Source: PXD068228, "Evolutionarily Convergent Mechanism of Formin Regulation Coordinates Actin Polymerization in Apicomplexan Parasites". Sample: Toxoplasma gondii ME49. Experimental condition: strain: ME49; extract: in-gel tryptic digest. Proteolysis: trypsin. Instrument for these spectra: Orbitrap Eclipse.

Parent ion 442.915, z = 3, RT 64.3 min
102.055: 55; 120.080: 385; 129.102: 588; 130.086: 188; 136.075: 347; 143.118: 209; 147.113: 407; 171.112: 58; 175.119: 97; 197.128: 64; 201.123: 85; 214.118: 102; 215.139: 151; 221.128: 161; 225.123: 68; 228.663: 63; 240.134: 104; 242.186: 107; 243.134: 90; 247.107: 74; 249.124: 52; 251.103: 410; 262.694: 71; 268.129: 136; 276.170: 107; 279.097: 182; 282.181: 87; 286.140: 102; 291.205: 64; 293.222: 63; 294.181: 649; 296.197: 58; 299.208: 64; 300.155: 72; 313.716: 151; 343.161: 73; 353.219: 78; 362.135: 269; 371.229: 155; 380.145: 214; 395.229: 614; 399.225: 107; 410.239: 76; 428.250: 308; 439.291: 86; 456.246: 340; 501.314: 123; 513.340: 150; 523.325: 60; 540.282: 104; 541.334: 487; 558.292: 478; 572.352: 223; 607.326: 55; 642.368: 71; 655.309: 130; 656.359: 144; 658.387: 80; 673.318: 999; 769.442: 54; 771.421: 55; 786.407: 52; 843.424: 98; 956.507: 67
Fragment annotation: 147.113 -> y1 | 294.181 -> y2 | 395.229 -> y3 | 558.292 -> y4 | 673.318 -> y5 | 786.407 -> y6 | 843.424 -> y7 | 956.507 -> y8 | 607.326 -> y10^2 | 242.186 -> b2 | 371.229 -> b3 | 541.334 -> b5 | 769.442 -> b7 | 129.102 -> y1-H2O | 130.086 -> y1-NH3 | 276.170 -> y2-H2O | 540.282 -> y4-H2O | 655.309 -> y5-H2O | 353.219 -> b3-H2O | 523.325 -> b5-H2O | 513.340 -> a5 | 143.118 -> int. LG-CO | 171.112 -> int. LG | 215.139 -> int. EL-CO | 221.128 -> int. TF-CO | 225.123 -> int. EL-H2O | 243.134 -> int. EL | 249.124 -> int. TF | 251.103 -> int. DY-CO | 279.097 -> int. DY | 286.140 -> int. GID | 300.155 -> int. ELG | 362.135 -> int. DYT-H2O | 380.145 -> int. DYT | 399.225 -> int. LGID | 428.250 -> int. KELG | 102.055 -> imm E | 120.080 -> imm F | 136.075 -> imm Y
Hits:
* LKELGIDYTFK | very strong
PTMs: none; Formula: C63H99N13O18; Calculated mass: 1325.7231 Da; Explained intensity: 78%; Backbone bonds with an ion: 10 of 10; Protein's organism: Toxoplasma gondii; Neutral mass: 1325.723 Da